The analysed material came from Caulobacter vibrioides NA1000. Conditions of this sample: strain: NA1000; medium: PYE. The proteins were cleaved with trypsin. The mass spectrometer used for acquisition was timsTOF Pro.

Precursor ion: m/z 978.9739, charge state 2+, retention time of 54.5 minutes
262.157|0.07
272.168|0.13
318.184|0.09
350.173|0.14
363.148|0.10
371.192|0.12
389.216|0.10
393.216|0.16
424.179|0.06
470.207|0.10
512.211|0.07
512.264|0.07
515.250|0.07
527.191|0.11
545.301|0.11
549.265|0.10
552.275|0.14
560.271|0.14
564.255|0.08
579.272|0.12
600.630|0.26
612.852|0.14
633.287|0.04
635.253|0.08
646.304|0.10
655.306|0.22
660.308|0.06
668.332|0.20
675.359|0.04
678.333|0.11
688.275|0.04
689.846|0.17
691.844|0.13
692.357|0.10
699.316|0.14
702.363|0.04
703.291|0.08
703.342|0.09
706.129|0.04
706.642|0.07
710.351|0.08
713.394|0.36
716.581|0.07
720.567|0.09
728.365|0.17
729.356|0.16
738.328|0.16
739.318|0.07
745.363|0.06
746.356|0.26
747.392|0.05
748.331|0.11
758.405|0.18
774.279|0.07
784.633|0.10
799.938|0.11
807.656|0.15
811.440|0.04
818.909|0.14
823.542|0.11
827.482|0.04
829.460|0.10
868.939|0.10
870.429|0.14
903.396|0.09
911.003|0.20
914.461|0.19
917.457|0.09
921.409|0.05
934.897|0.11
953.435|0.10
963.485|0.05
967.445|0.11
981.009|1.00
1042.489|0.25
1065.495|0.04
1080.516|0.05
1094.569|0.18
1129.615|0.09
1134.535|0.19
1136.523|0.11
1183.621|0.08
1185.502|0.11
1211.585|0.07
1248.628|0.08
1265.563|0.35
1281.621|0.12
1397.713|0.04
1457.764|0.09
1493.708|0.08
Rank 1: IGGTASGTTPAYGMIDFIQG - 65%
Neutral mass: 1955.933 Da
Labelled peaks: {"579.272": "y5", "692.357": "y6", "728.365": "b9-H2O", "746.356": "b9", "914.461": "b11", "1134.535": "b13", "1211.585": "y11", "1265.563": "b14", "1493.708": "b16"}